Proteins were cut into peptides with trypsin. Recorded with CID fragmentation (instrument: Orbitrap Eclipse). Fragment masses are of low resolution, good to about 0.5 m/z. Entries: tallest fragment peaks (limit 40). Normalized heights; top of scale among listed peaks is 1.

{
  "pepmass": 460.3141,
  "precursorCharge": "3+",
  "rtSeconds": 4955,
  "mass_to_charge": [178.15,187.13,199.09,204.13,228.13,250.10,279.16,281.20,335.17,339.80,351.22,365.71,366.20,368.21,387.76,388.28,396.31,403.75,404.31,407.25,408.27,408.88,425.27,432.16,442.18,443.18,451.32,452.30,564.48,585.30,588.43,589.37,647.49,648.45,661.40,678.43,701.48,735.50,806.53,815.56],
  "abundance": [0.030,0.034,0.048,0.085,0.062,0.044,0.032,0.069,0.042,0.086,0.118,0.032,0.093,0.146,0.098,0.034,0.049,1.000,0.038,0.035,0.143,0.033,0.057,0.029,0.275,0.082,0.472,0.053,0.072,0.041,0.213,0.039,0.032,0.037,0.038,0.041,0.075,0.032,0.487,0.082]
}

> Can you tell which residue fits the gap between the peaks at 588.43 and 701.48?
That is a gap of 113.05, so it matches leucine or isoleucine (L/I) (residue mass 113.08).

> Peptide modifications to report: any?
Yes, the peptide carries a TMTpro tag on the N-terminus and a TMTpro tag on K7.

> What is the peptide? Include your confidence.
[TMTpro]-ALVINLK[TMTpro], 0.99

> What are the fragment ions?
{"y1": 451.32, "y2": 564.48, "y3": 678.43, "y3^2": 339.80, "y4^2": 396.31, "b3": 588.43, "b4": 701.48, "b4^2": 351.22, "b5": 815.56, "b5^2": 408.27, "y3-NH3": 661.40, "y4-NH3^2 or y4-H2O^2": 387.76, "y1 isotope": 452.30, "b3 isotope": 589.37}

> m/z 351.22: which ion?
m/z 351.22 represents b4^2, namely the first 4 residues (ALVI), charge 2+.

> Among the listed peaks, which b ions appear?
b3, b4 and b5.